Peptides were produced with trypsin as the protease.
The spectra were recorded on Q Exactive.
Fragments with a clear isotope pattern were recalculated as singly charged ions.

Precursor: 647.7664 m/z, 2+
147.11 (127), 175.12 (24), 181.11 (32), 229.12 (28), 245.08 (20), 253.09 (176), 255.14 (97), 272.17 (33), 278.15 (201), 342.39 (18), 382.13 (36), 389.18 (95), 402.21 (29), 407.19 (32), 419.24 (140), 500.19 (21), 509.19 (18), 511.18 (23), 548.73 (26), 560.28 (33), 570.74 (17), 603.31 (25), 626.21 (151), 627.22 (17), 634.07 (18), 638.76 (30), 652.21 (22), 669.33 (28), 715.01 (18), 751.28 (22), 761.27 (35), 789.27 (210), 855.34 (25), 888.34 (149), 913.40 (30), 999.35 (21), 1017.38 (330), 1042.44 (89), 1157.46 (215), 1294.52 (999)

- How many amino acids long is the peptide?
  10 residues.

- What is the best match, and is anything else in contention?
  HDEEDYVEMK
Assignment confidence: near certain, 99%
Alternative assignments: none

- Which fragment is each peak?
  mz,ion
147.11,y1
229.12,int(VE)
245.08,int(DE)
253.09,b2
278.15,y2
382.13,b3
389.18,y3-H2O
407.19,y3
500.19,b8-H2O++
509.19,b8++
511.18,b4
626.21,b5
638.76,precursor-H2O++
669.33,y5
761.27,a6
789.27,b6
888.34,b7
913.40,y7
999.35,b8-H2O
1017.38,b8
1042.44,y8
1157.46,y9
1294.52,precursor